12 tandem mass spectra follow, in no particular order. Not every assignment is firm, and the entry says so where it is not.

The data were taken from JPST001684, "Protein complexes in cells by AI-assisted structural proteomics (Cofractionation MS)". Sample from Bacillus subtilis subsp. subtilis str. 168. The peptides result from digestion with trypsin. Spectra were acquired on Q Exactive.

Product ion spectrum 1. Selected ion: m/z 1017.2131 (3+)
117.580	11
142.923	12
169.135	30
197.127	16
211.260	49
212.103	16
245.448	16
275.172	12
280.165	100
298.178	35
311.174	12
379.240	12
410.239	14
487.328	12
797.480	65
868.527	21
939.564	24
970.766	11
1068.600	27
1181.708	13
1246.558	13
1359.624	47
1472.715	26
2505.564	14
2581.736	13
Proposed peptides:
* IGMTQVFAEN[Ammonia-loss]GDLIPVTVIEAAPNVVLQK, doubtful
* IGMTQ[Ammonia-loss]VFAENGDLIPVTVIEAAPNVVLQK, doubtful
Same sequence; the site is what is uncertain.
Ion assignments for the leading candidate: 275.172 [y2], 487.328 [y4], 797.480 [y7], 868.527 [y8], 939.564 [y9], 1068.600 [y10], 1181.708 [y11], 1246.558 [b12], 1359.624 [b13], 1472.715 [b14], 169.135 [PV-CO internal], 197.127 [PV internal], 212.103 [PN internal], 280.165 [PVT-H2O internal], 298.178 [PVT internal], 311.174 [PNV internal], 410.239 [PNVV internal]

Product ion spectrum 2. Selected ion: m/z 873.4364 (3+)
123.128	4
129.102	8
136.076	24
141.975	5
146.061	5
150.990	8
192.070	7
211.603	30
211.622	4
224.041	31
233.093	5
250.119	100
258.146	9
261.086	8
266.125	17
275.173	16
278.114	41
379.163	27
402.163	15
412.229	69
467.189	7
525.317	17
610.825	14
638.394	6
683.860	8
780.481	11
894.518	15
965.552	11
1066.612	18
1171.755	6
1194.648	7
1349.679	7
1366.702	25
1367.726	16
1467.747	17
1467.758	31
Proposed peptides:
* DMQQMIKNYTNGQTANAALIHQK, fairly confident
Calculated mass: 2617.2741 Da; Cleavages seen: 9 of 22; Taxon: Bacillus subtilis
Ion assignments: 275.173 [y2], 412.229 [y3], 525.317 [y4], 638.394 [y5], 780.481 [y7], 894.518 [y8], 965.552 [y9], 1066.612 [y10], 1194.648 [y11], 129.102 [y1-H2O], 258.146 [y2-NH3], 379.163 [NYT internal], 136.076 [Imm-Y]

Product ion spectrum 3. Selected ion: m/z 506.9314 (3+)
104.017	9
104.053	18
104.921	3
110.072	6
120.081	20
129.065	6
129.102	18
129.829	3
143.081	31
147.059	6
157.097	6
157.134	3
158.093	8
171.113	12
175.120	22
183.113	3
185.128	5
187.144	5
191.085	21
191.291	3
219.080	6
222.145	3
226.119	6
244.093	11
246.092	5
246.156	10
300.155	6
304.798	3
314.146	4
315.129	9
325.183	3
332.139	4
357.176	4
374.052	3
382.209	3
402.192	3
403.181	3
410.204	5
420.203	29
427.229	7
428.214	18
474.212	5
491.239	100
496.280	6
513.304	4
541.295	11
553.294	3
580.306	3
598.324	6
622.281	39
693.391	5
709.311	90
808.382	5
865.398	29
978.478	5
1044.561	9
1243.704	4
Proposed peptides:
* LGAN[+0.9840]AILGVSMAC[+71.0371]AR, fairly confident
Taxon: Bacillus subtilis
Ion assignments: 175.120 [y1], 246.156 [y2], 420.203 [y3], 491.239 [y4], 622.281 [y5], 709.311 [y6], 808.382 [y7], 865.398 [y8], 978.478 [y9], 171.113 [b2], 357.176 [b4], 428.214 [b5], 541.295 [b6], 158.093 [y1-NH3], 402.192 [y3-H2O], 403.181 [y3-NH3], 474.212 [y4-NH3], 410.204 [b5-H2O], 693.391 [b8-H2O], 513.304 [a6], 129.065 [GA internal], 129.102 [GV-CO internal], 157.097 [GV internal], 157.134 [AI-CO internal], 185.128 [AI internal], 191.085 [SM-CO internal], 219.080 [SM internal], 244.093 [GAN[+0.9840] internal], 246.092 [AC[+71.0371] internal], 300.155 [N[+0.9840]AI internal], 315.129 [GAN[+0.9840]A internal], 104.053 [Imm-M]

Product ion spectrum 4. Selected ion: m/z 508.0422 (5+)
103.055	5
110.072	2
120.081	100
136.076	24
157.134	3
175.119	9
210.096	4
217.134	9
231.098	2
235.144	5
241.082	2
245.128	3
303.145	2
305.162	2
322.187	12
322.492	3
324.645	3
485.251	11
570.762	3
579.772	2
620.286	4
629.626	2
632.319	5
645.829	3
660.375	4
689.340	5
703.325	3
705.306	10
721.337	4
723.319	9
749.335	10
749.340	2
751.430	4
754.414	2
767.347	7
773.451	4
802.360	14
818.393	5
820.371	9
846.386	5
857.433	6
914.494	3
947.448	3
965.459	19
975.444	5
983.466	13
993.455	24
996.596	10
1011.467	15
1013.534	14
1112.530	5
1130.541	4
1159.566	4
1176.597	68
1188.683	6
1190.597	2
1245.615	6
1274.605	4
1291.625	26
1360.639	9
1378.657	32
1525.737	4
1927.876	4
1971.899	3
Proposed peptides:
* EEGGRHTPFFSN[Deamidated]YRPQFYFR, tentative
* EEGGRHTPFFSNYRPQFYFR as its M+1 isotope, doubtful
The 1 Da shift has two readings: isotope or deamidation.
Taxon: Bacillus subtilis
Ion assignments for the leading candidate: 175.119 [y1], 322.187 [y2], 485.251 [y3], 632.319 [y4], 857.433 [y6], 1013.534 [y7], 1176.597 [y8], 1291.625 [y9], 1378.657 [y10], 1525.737 [y11], 767.347 [b7], 1011.467 [b9], 579.772 [b10 2+], 305.162 [y2-NH3], 1159.566 [y8-NH3], 1274.605 [y9-NH3], 1360.639 [y10-H2O], 1130.541 [y18-H2O 2+], 241.082 [b2-H2O], 324.645 [b6-H2O 2+], 749.335 [b7-H2O], 846.386 [b8-H2O], 993.455 [b9-H2O], 570.762 [b10-H2O 2+], 231.098 [a2], 983.466 [a9], 217.134 [PF-CO internal], 245.128 [PF internal], 110.072 [Imm-H], 120.081 [Imm-F], 136.076 [Imm-Y]

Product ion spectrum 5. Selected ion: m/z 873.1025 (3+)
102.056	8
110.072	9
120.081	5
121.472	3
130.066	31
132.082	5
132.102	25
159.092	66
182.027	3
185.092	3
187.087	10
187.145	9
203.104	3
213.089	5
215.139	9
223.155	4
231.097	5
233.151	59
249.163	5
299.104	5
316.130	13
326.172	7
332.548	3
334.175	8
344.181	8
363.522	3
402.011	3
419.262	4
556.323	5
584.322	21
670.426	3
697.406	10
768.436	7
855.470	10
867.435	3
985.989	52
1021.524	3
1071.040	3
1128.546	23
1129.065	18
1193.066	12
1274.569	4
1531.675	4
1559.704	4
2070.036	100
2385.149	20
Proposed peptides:
* YLGIHIASPVFDGAREEDVWETL, fairly confident
Calculated mass: 2616.2860 Da; Cleavages seen: 10 of 22; Taxon: Bacillus subtilis
Ion assignments: 132.102 [y1], 233.151 [y2], 334.175 [b3], 584.322 [b5], 697.406 [b6], 768.436 [b7], 855.470 [b8], 985.989 [b18 2+], 2070.036 [b19], 1128.546 [b20 2+], 2385.149 [b21], 1193.066 [b21 2+], 215.139 [y2-H2O], 344.181 [y3-H2O], 249.163 [a2], 556.323 [a5], 867.435 [p-NH3 3+], 185.092 [SP internal], 203.104 [ET-CO internal], 213.089 [ET-H2O internal], 231.097 [ET internal], 316.130 [WE internal], 102.056 [Imm-E], 110.072 [Imm-H], 120.081 [Imm-F], 159.092 [Imm-W]

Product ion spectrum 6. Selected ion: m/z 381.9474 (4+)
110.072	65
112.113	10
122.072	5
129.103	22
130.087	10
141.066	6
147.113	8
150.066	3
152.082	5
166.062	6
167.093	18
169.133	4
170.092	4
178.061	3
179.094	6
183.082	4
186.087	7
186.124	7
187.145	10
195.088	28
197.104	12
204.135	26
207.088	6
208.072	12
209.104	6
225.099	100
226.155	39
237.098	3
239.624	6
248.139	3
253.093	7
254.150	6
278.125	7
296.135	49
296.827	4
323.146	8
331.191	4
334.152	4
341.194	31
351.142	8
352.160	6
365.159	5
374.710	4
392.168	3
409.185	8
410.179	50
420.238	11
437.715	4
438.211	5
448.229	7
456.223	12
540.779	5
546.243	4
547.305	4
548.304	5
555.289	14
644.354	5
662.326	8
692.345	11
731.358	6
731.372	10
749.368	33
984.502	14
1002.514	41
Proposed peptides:
* SHANIGT[Dehydrated]IGHVDHGK, fairly confident
Calculated mass: 1523.7593 Da; Cleavages seen: 11 of 14; Taxon: Bacillus subtilis
Ion assignments: 147.113 [y1], 204.135 [y2], 341.194 [y3], 456.223 [y4], 555.289 [y5], 692.345 [y6], 749.368 [y7], 1002.514 [y10], 225.099 [b2], 296.135 [b3], 410.179 [b4], 129.103 [y1-H2O], 130.087 [y1-NH3], 186.124 [y2-H2O], 438.211 [y4-H2O], 731.358 [y7-H2O], 984.502 [y10-H2O], 207.088 [b2-H2O], 278.125 [b3-H2O], 392.168 [b4-H2O], 197.104 [a2], 141.066 [GT[Dehydrated] internal], 167.093 [GH-CO internal], 186.087 [AN internal], 195.088 [GH internal], 209.104 [HA internal], 253.093 [DH internal], 254.150 [IGT[Dehydrated] internal], 323.146 [HAN internal], 352.160 [HVD internal], 409.185 [GHVD internal], 110.072 [Imm-H]

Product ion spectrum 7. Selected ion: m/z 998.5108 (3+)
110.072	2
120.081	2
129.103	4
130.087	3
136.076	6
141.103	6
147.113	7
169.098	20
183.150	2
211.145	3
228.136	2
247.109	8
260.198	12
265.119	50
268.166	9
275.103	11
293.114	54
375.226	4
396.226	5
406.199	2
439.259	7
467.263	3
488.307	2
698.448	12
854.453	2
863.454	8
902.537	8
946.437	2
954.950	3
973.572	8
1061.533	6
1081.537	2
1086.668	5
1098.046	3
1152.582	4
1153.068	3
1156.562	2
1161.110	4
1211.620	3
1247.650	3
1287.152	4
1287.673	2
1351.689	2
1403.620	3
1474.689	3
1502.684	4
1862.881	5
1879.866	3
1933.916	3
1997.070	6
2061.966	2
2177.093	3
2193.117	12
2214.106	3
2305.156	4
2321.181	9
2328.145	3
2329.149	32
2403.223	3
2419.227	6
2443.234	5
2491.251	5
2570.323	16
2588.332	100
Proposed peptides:
* EYIPAVQAGLEDALENGVLAGFPLIDIK with a calcium ion in place of two protons (+37.947 Da); the site is not settled, fairly confident
Taxon: Bacillus subtilis
Ion assignments: 147.113 [y1], 260.198 [y2], 375.226 [y3], 488.307 [y4], 698.448 [y6], 902.537 [y8], 973.572 [y9], 1086.668 [y10], 854.453 [y16 2+], 1061.533 [y20 2+], 2193.117 [y21], 2321.181 [y22], 2491.251 [y24], 2588.332 [y25], 863.454 [y25 3+], 293.114 [b2], 406.199 [b3], 129.103 [y1-H2O], 130.087 [y1-NH3], 1152.582 [y22-NH3 2+], 2403.223 [y23-NH3], 2570.323 [y25-H2O], 275.103 [b2-H2O], 265.119 [a2], 141.103 [PA-CO internal], 169.098 [PA internal], 183.150 [IP-CO internal], 211.145 [IP internal], 228.136 [VQ internal], 268.166 [PAV internal], 396.226 [PAVQ internal], 439.259 [PLID internal], 467.263 [PAVQA internal], 120.081 [Imm-F], 136.076 [Imm-Y]

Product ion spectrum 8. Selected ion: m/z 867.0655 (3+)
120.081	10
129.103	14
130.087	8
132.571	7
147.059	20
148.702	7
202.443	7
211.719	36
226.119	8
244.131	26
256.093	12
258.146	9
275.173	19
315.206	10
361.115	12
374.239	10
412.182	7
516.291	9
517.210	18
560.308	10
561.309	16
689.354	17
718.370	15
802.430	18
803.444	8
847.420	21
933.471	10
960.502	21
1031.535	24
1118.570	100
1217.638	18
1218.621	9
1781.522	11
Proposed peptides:
* VSGVFAESGQNASSTDEMLEDAVQK, fairly confident
Calculated mass: 2598.1755 Da; Cleavages seen: 8 of 24; Taxon: Bacillus subtilis
Ion assignments: 275.173 [y2], 374.239 [y3], 560.308 [y5], 689.354 [y6], 802.430 [y7], 933.471 [y8], 244.131 [b3], 561.309 [b6], 129.103 [y1-H2O], 130.087 [y1-NH3], 258.146 [y2-NH3], 226.119 [b3-H2O], 120.081 [Imm-F]

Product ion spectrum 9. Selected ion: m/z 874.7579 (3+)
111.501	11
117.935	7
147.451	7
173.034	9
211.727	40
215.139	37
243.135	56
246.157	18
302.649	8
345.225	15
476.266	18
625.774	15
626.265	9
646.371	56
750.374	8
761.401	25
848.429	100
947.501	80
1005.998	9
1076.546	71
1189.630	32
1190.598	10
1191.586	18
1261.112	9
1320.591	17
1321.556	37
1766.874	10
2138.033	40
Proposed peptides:
* IENQEGVDNIDAILEVSDGLMVAR plus a sodium ion in place of a proton (+21.982 Da), site not determined, fairly confident
Taxon: Bacillus subtilis
Ion assignments: 246.157 [y2], 345.225 [y3], 476.266 [y4], 646.371 [y6], 761.401 [y7], 848.429 [y8], 947.501 [y9], 1076.546 [y10], 1189.630 [y11], 2138.033 [y20], 243.135 [b2], 215.139 [a2]

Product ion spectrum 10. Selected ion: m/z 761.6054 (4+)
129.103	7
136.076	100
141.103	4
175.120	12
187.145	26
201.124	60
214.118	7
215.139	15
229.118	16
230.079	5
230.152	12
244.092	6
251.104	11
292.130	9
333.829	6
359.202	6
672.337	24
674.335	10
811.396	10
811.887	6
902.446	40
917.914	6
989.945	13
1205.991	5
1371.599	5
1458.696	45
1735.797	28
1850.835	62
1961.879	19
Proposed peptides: unknown

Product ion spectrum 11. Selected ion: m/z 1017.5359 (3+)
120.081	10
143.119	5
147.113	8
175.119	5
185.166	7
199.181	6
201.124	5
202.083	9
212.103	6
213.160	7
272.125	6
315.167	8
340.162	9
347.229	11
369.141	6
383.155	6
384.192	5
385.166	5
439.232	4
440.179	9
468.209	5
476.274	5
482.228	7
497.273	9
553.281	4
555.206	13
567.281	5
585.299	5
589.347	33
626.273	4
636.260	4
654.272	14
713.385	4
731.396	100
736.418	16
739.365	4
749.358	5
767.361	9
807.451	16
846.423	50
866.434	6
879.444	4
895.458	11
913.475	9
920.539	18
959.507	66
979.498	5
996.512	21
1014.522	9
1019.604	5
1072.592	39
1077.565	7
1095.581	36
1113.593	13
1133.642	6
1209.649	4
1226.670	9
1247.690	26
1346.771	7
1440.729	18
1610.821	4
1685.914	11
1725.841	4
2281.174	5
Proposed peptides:
* AATGTIQNGVTVIVDGIN[Ammonia-loss]GDVIIDPSAETVK, doubtful
Ion assignments: 147.113 [y1], 347.229 [y3], 476.274 [y4], 731.396 [y7], 846.423 [y8], 959.507 [y9], 1072.592 [y10], 1440.729 [y14], 1610.821 [y16], 913.475 [b10], 1014.522 [b11], 1113.593 [b12], 1226.670 [b13], 713.385 [y7-H2O], 384.192 [b5-H2O], 497.273 [b6-H2O], 895.458 [b10-H2O], 996.512 [b11-H2O], 1095.581 [b12-H2O], 1209.649 [b13-NH3], 185.166 [VI-CO internal], 201.124 [VT internal], 213.160 [VI internal], 272.125 [VDG internal], 369.141 [N[Ammonia-loss]GDV internal], 383.155 [DGIN[Ammonia-loss] internal]

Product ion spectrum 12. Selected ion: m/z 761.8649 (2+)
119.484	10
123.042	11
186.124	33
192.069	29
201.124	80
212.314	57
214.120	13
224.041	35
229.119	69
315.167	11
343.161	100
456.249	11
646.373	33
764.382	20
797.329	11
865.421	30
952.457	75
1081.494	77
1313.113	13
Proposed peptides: no confident match